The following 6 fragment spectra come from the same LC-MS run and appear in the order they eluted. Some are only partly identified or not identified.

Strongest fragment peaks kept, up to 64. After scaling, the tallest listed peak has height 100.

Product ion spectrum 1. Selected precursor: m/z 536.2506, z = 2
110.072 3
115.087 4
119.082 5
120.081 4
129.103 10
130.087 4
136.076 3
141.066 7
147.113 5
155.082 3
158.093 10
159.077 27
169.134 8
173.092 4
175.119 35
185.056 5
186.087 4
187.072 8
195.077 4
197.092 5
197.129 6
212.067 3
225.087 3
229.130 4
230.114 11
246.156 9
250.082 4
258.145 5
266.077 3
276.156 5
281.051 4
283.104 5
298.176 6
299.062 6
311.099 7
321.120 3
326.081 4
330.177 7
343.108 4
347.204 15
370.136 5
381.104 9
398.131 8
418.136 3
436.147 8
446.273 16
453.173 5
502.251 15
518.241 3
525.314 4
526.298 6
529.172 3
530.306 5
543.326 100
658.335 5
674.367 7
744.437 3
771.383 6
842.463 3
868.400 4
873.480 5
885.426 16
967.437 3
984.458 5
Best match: DANN(-nh3)MPVTAR, low, 60% or DAN(-nh3)NMPVTAR, very low, 15%
The peaks do not settle the modification site.
Peak annotations, assuming the first:
543.326 y5
175.119 y1
159.077 a2
885.426 y8
446.273 y4
347.204 y3
158.093 y1-NH3
246.156 y2
381.104 b4-NH3
169.134 internal PV-CO
187.072 b2
398.131 b4
330.177 y3-NH3
674.367 y6
526.298 y5-NH3
771.383 y7
197.129 internal PV
298.176 internal PVT
370.136 a4
283.104 b3-H2O
343.108 internal NN(-nh3)M
173.092 internal TA
868.400 y8-NH3
186.087 internal AN
229.130 y2-NH3
525.314 y5-H2O
155.082 internal TA-H2O
212.067 internal NN(-nh3)
529.172 b5

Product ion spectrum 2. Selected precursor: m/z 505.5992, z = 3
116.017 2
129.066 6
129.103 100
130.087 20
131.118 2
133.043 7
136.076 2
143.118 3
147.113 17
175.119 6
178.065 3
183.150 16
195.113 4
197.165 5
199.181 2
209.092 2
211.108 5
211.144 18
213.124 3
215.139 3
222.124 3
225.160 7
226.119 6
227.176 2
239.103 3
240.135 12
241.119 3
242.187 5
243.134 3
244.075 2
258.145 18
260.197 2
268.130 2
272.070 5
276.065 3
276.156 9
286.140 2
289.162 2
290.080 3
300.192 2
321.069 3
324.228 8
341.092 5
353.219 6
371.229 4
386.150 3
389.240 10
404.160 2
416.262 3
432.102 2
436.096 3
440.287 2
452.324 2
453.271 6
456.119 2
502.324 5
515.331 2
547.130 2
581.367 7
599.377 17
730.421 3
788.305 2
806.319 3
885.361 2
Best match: no reliable match

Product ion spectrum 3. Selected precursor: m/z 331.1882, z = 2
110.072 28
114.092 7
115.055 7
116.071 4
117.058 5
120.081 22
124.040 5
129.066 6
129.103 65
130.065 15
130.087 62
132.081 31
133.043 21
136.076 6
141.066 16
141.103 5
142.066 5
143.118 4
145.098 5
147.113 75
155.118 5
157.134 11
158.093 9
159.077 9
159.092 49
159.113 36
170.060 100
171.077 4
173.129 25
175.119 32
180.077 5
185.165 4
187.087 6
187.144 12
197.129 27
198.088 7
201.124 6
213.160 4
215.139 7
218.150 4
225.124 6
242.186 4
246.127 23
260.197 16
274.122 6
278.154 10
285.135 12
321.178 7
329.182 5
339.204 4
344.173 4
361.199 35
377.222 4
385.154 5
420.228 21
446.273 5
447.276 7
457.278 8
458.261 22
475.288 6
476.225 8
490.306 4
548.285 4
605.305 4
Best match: no peptide assigned

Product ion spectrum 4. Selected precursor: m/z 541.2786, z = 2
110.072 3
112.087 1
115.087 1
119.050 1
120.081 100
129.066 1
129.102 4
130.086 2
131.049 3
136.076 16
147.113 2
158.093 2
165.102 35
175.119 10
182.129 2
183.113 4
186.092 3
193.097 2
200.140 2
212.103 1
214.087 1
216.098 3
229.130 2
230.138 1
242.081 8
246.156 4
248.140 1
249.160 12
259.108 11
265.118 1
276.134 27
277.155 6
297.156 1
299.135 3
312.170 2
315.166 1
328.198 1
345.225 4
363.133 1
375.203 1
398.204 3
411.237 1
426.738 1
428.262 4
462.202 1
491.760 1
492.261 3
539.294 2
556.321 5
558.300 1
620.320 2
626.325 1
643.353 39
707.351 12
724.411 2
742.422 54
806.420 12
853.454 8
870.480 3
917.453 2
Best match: FQVSQM(ox)VAR, high, 99%
Calculated monoisotopic mass: 1080.5386 Da | Mass error: +3.7 ppm | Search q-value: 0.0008 | Specificity: one end was not made by the enzyme
Peak annotations:
120.081 immonium F
742.422 y7-CH4SO
643.353 y6-CH4SO
276.134 b2
806.420 y7
707.351 y6
259.108 b2-NH3
175.119 y1
556.321 y5-CH4SO
428.262 y4-CH4SO
246.156 y2
345.225 y3
492.261 y4
870.480 y8-CH4SO
216.098 internal SQ
229.130 y2-NH3
620.320 y5
158.093 y1-NH3
917.453 y8-NH3
375.203 b3
248.140 a2
363.133 internal SQM(ox)
462.202 internal VSQM(ox)
328.198 y3-NH3
315.166 internal QVS
297.156 internal QVS-H2O
112.087 immonium R-NH3

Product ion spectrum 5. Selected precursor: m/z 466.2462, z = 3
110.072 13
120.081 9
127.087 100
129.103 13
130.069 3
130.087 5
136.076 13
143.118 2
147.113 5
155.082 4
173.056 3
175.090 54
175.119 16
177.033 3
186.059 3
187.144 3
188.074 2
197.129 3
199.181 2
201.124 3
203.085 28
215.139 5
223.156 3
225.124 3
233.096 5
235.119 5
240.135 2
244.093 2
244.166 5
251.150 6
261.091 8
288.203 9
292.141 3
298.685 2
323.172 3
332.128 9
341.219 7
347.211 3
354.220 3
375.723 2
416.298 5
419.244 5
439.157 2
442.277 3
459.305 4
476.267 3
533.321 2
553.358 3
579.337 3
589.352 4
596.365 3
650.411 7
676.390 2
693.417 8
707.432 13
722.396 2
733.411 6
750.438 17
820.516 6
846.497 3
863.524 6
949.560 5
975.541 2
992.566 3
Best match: AMAMELGPHK(carb)IR, fairly high, 90%
Calculated monoisotopic mass: 1395.7115 Da | Mass error: +3.8 ppm | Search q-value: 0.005
Peak annotations:
175.090 a2
203.085 b2
750.438 y6
175.119 y1
110.072 immonium H
332.128 internal AME
288.203 y2
693.417 y5
733.411 y6-NH3
863.524 y7
459.305 y3
596.365 y4
846.497 y7-NH3
292.141 internal GPH
347.211 y5(2+)
442.277 y3-NH3
992.566 y8
579.337 y4-NH3
975.541 y8-NH3
676.390 y5-NH3
298.685 y4(2+)
375.723 y6(2+)

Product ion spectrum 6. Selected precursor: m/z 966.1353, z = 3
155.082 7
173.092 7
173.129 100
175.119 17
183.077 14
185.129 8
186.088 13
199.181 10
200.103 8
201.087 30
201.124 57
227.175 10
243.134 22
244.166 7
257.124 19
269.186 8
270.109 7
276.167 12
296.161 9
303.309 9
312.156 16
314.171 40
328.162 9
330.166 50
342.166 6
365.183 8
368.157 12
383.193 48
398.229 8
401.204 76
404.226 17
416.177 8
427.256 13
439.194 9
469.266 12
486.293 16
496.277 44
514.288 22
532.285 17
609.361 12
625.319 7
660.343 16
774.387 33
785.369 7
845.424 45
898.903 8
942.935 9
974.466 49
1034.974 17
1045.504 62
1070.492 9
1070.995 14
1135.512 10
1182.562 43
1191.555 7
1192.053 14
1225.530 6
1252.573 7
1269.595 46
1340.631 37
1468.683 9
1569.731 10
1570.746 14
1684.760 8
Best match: SIEALLEAGQAQDTQASHAEANQQQTR as its M+1 isotope, fairly high, 90%
Calculated monoisotopic mass: 2894.3755 Da
Peak annotations:
173.129 a2
401.204 b4
1045.504 y9
201.124 b2
330.166 b3
974.466 y8
383.193 b4-H2O
1269.595 y11
845.424 y7
496.277 b5-H2O
1182.562 y10
314.171 internal IEA
1340.631 y12
774.387 y6
201.087 internal EA
243.134 internal IE
514.288 b5
257.124 internal QQ
404.226 y3
175.119 y1
532.285 y4
1034.974 y19(2+)
486.293 a5
312.156 b3-H2O
660.343 y5
1070.995 y20(2+) M+1
1192.053 y22(2+) M+1
183.077 internal EA-H2O
1570.746 y14 M+1
186.088 internal GQ
427.256 internal IEAL
276.167 y2
609.361 b6-H2O
1569.731 y14
199.181 internal LL-CO
227.175 internal LL
296.161 internal IEA-H2O
328.162 internal QAQ
1070.492 y20(2+)
1468.683 y13
200.103 internal QA
185.129 internal AL
416.177 internal AQDT
1684.760 y15
1191.555 y22(2+)
173.092 internal EA-CO
785.369 y14(2+)
1252.573 y11-NH3

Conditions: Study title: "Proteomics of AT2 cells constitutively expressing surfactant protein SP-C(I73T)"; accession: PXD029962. The analysed material came from Mus musculus. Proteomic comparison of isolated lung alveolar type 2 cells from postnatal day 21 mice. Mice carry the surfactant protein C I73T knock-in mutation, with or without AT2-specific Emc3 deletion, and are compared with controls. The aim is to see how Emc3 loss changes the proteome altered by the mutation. Sample details: strain: C57BL/6J; material: isolated lung alveolar type 2 cells; genotype: Sftpc I73T knock-in (I73T/CreERT). Proteins were cut into peptides with trypsin. The instrument in this experiment was Q Exactive HF; ions were fragmented by HCD.